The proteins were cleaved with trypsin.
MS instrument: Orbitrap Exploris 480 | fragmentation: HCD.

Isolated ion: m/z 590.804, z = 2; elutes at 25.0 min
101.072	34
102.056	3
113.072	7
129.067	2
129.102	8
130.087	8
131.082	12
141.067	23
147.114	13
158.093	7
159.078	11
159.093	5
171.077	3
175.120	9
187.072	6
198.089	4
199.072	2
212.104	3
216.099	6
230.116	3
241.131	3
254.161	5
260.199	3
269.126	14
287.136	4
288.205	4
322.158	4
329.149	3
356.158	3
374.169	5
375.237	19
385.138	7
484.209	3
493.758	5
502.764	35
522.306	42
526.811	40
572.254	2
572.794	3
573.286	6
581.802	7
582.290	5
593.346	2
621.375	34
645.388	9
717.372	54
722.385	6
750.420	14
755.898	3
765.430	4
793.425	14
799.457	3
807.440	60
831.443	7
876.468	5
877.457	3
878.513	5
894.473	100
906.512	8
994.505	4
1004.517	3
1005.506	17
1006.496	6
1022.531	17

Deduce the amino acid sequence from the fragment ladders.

From precursor m/z 590.804 and charge 2+, the neutral mass comes to 1179.593 Da.

y ladder, read from the C-terminal end, beginning with water plus a proton (19.018):
y1 175.120: +156.102 = R
y2 288.205: +113.085 = L/I
y3 375.237: +87.032 = S
y4 522.306: +147.069 = F
y5 621.375: +99.069 = V
y6 750.420: +129.045 = E
y7 807.440: +57.020 = G
y8 894.473: +87.033 = S
y9 1022.531: +128.058 = Q
Whole peptide (MH+) minus the last y ion: 158.07 = a gap consistent with A + S, or G + T

b series (read from the N-terminus; start 1.007, a proton):
b2 159.078: +158.071 = a gap consistent with A + S, or G + T
b3 287.136: +128.058 = Q
b4 374.169: +87.033 = S
b 1006.496: +632.327 = a gap, not read here
Beyond the last b ion, up to the whole peptide (MH+, less water): 156.09 = R

What the steps support is (158.071 Da)QSGEVFSLR; they leave the rest open. L = Leu or Ile.

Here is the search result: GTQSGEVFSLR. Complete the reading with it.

GT weighs 158.069, for the gap of 158.071.
The whole peptide comes to 1179.588 Da, against 1179.593 measured.

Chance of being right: 99%
Annotated peaks: 175.12 is y1+; 288.21 is y2+; 375.24 is y3+; 522.31 is y4+; 621.38 is y5+; 750.42 is y6+; 807.44 is y7+; 894.47 is y8+; 1022.53 is y9+; 159.08 is b2+; 287.14 is b3+; 374.17 is b4+; 1006.50 is b10+; 158.09 is y1-NH3+; 876.47 is y8-H2O+; 1004.52 is y9-H2O+; 1005.51 is y9-NH3+; 502.76 is y9-H2O++; 141.07 is b2-H2O+; 269.13 is b3-H2O+; 356.16 is b4-H2O+; 131.08 is a2+; 581.80 is p-H2O++; 582.29 is p-NH3++; 187.07 is internal GE; 198.09 is internal QS-H2O; 212.10 is internal TQ-H2O; 216.10 is internal QS; 230.12 is internal TQ; 101.07 is Imm-Q; 102.06 is Imm-E